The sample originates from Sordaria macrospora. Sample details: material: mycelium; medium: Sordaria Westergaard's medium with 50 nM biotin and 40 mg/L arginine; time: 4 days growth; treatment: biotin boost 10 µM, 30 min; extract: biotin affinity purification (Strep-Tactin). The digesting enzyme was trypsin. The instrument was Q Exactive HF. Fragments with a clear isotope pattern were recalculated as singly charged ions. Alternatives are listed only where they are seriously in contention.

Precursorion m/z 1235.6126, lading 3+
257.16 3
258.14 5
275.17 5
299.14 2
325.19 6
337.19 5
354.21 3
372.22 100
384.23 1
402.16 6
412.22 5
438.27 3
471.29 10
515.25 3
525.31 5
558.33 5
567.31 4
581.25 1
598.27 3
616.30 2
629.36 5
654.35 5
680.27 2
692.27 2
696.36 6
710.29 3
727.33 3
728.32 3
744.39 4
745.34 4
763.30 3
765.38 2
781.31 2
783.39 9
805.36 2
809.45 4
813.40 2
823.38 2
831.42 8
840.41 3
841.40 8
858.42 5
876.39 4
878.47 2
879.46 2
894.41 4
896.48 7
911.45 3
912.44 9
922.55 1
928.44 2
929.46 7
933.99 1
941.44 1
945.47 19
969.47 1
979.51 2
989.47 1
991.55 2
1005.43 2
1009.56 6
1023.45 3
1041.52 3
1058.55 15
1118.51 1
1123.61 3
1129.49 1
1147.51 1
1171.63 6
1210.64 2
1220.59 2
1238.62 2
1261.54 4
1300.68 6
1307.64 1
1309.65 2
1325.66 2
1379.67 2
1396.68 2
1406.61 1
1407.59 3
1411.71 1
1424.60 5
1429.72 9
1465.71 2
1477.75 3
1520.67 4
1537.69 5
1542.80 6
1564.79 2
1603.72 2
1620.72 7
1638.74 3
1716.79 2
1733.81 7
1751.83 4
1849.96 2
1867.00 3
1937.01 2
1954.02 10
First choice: NTGEITELAGC[+57.0215]DYLTISPNLLEELLNSDASVPQK - 99%
Monoisotopic mass: 3703.8139 Da
Bond coverage: 25 of 33
Residues the ladder does not order: N1-E4, G10-D12, P18-L20, Q33-K34
Identified fragments: 257.16 y(2)-H2O, 258.14 y(2)-NH3, 275.17 y(2), 299.14 internal-SPN, 325.19 internal-PNL, 354.21 y(3)-H2O, 372.22 y(3), 402.16 b(4), 412.22 internal-ISPN, 438.27 internal-PNLL, 471.29 y(4), 515.25 b(5), 558.33 y(5), 567.31 internal-PNLLE, 616.30 b(6), 629.36 y(6), 696.36 internal-PNLLEE, 727.33 b(7)-H2O, 728.32 b(7)-NH3, 744.39 y(7), 745.34 b(7), 813.40 y(8)-H2O, 831.42 y(8), 840.41 b(8)-H2O, 841.40 b(8)-NH3, 858.42 b(8), 911.45 b(9)-H2O, 912.44 b(9)-NH3, 928.44 y(9)-NH3, 929.46 b(9), 933.99 y(17)++, 945.47 y(9), 1041.52 y(10)-NH3, 1058.55 y(10), 1129.49 b(11)-NH3, 1171.63 y(11), 1261.54 b(12), 1300.68 y(12), 1411.71 y(13)-H2O, 1424.60 b(13), 1429.72 y(13), 1537.69 b(14), 1542.80 y(14), 1620.72 b(15)-H2O, 1638.74 b(15), 1733.81 b(16)-H2O, 1751.83 b(16), 1849.96 y(17)-NH3, 1954.02 y(18)